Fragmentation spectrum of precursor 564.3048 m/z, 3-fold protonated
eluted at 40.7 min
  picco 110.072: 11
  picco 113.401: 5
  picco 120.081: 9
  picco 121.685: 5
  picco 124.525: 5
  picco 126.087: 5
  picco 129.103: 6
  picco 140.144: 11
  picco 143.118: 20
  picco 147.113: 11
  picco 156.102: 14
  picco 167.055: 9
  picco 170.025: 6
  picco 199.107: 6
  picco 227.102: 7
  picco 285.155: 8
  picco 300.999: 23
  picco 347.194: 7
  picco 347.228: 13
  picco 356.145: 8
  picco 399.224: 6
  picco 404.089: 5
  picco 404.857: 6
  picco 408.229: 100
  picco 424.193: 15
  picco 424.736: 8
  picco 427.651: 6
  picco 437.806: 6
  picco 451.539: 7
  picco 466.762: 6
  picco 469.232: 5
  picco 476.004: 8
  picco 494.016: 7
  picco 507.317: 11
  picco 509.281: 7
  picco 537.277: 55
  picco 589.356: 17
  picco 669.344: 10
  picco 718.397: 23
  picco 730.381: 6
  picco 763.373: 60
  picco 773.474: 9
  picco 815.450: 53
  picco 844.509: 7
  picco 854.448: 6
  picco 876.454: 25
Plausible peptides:
#1 ASGAHIPEIPEEIK[Lactyl]K (good)
Theoretical neutral mass: 1689.8938 Da; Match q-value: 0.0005
Fragment assignments:
y6++	408.229
b8+	763.373
b6+	537.277
y6+	815.450
b9+	876.454
y5+	718.397
y4+	589.356
b5+	424.193
y2+	347.228
y1+	147.113
Imm-H	110.072
int PEEIK[Lactyl]	669.344
int PEE	356.145
a6+	509.281
int PE	227.102
y6-H2O++	399.224
int PE-CO	199.107
y1-H2O+	129.103
int EIPE	469.232

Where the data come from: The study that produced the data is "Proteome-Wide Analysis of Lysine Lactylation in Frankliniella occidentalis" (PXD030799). Source species: Frankliniella sp. BIOUG14947-G11. Survey of lysine lactylation across the proteome of the western flower thrips, a vector of plant viruses. Whole thrips proteins were digested and lactylated peptides were enriched with an anti-lactyllysine antibody; there are no experimental groups. Sample conditions: material: whole insect; extract: anti-lactyllysine immunoaffinity enrichment. Enzymatic digestion was performed using trypsin. Fragmentation: HCD; instrument: Q Exactive HF.